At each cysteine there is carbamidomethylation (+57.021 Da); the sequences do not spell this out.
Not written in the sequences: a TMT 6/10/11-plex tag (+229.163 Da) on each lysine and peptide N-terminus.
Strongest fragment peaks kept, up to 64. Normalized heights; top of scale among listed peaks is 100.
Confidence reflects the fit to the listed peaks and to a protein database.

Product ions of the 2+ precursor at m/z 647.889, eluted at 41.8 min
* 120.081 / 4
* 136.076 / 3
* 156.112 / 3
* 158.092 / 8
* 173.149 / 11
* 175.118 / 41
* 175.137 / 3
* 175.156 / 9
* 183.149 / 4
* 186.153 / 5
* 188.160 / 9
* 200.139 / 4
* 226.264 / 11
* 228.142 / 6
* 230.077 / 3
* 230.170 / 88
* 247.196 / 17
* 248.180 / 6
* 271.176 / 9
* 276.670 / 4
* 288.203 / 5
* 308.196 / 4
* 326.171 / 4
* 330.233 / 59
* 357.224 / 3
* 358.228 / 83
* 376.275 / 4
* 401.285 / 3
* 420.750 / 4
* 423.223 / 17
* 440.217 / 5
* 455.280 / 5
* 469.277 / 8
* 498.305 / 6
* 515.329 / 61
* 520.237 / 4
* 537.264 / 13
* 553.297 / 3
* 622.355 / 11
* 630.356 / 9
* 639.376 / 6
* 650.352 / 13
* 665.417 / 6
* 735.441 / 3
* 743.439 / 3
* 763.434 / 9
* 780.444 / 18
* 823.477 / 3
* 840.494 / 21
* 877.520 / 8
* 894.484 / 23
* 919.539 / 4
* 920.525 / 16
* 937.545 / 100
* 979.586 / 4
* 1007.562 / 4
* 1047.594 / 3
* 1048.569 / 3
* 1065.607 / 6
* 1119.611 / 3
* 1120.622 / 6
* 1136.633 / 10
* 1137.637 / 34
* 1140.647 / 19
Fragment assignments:
ion	m/z
y1 +R	175.118
y2 +I	288.203
y3 +I	401.285
y4 +N	515.329
y5 +D	630.356
y6 +I	743.439
y7 +P	840.494
y7++	420.750
y8 +P	937.545
y8++	469.277
b1 +Q	358.228
b2 +P	455.280
b4 +PI	665.417
b5 +D	780.444
b6 +N	894.484
b7 +I	1007.562
y1-NH3	158.092
y2-NH3	271.176
y4-NH3	498.305
y8-H2O	919.539
y8-NH3	920.525
a1	330.233
precursor-NH3++	639.376
internal DN	230.077
internal PPI	308.196
internal PID	326.171
internal PPID	423.223
internal PIDN	440.217
internal PPIDN	537.264
internal PIDNI	553.297
internal PPIDNI	650.352
tag ion	230.170
Best candidate: QPPIDNIIR [0.99]
Elemental formula: C55[13C]4H100N15[15N]O16
Theoretical neutral mass: 1293.7608 Da
Bond coverage: 8 of 8
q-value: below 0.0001
Source protein: Importin subunit alpha-1 (KPNA2, P52292)
Organism: Homo sapiens

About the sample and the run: Sample species: Homo sapiens. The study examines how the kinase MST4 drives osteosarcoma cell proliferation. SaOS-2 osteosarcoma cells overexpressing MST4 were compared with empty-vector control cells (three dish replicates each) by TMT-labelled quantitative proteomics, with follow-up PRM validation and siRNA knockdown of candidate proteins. Conditions of this sample: strain: SaOS-2; material: osteosarcoma cells; tmt mix: MST4 overexpression and empty vector control, three replicates each. Proteins were cut into peptides with trypsin. The mass spectrometer used was Orbitrap Fusion, with HCD as the fragmentation method.